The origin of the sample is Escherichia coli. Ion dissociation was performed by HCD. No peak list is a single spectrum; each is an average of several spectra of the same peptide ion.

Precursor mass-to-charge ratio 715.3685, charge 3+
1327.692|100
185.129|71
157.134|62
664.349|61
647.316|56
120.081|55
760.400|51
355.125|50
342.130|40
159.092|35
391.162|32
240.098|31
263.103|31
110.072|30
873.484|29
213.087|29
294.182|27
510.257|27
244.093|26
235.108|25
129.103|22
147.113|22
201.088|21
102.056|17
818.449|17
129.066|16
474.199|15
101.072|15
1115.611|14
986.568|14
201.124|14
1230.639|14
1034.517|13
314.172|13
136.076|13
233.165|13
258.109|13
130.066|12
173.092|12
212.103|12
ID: IAEQDFIPDELIIHSEFK
Posterior probability: 99%
PTMs: none; Intensity explained: 82%
Marked peaks: immonium Q (101.072) | immonium E (102.056) | immonium H (110.072) | immonium F (120.081) | y1-H2O (129.103) | y1 (147.113) | a2 (157.134) | AE-CO internal (173.092) | b2 (185.129) | AE internal (201.088) | PD internal (213.087) | DF-CO internal (235.108) | EQ-H2O internal (240.098) | QD internal (244.093) | EQ internal (258.109) | DF internal (263.103) | y2 (294.182) | b3 (314.172) | PDE internal (342.130) | QDF internal (391.162) | y4 (510.257) | y5 (647.316) | y11++ (664.349) | y6 (760.400) | y7 (873.484) | y8 (986.568) | y9 (1115.611) | y10 (1230.639) | y11 (1327.692)